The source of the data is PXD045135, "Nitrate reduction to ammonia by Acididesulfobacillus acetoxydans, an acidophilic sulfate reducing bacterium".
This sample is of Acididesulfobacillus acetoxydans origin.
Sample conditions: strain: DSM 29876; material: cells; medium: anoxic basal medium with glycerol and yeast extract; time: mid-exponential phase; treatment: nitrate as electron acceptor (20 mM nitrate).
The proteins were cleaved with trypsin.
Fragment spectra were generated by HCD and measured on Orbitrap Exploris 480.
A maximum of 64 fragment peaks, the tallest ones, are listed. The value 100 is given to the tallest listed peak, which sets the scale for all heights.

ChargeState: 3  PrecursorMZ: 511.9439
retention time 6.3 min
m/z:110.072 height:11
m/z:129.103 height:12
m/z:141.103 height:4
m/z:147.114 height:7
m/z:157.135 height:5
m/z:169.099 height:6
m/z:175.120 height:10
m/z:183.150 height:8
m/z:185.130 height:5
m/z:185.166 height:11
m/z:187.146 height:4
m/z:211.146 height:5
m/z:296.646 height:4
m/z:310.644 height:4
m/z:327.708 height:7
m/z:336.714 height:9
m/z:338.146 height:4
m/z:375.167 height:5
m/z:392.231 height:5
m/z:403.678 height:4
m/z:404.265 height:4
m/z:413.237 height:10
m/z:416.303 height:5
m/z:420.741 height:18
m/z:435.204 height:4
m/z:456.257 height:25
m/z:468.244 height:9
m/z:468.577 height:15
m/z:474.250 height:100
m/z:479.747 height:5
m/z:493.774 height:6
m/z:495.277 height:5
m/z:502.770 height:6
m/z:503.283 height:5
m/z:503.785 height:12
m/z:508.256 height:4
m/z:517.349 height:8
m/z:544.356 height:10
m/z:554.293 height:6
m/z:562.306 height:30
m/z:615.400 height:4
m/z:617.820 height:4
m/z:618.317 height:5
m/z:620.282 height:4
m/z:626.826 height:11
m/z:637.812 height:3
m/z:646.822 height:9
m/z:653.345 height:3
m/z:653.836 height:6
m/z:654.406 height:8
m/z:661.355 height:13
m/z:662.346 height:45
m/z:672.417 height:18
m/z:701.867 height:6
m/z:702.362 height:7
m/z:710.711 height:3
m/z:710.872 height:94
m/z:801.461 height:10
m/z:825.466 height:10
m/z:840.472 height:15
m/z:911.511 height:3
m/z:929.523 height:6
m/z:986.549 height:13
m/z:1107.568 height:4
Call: LPAEHGQEGAQLRK
Estimated probability: 99%
Mods: none; Molecular formula: C65H108N22O21; Monoisotopic mass: 1532.8059 Da; Error: +2.6 ppm; Intensity explained: 68%; Bond coverage: 12 of 13; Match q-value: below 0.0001; Protein: Acetyl-coenzyme A carboxylase carboxyl transferase subunit beta (accD, A0A8S0X670); Location: 23-36; Species: Acididesulfobacillus acetoxydans; Observed mass: 1532.810 Da; Residues the ladder does not order: L12-R13
Assignments: 110.07 imm(H); 129.10 y1-H2O; 141.10 internal PA-CO; 147.11 y1; 169.10 internal PA; 183.15 a2; 211.15 b2; 336.71 y6 2+; 338.15 internal AEH; 392.23 y7-H2O 2+; 416.30 y3; 435.20 internal PAEH; 456.26 y8-H2O 2+; 474.25 y13 3+; 493.77 y9 2+; 544.36 y4; 562.31 y10 2+; 615.40 y5; 617.82 y11-H2O 2+; 618.32 y11-NH3 2+; 620.28 internal PAEHGQ; 626.83 y11 2+; 653.35 y12-H2O 2+; 653.84 y12-NH3 2+; 662.35 y12 2+; 672.42 y6; 701.87 y13-H2O 2+; 702.36 y13-NH3 2+; 710.87 y13 2+; 801.46 y7; 911.51 y8-H2O; 929.52 y8; 986.55 y9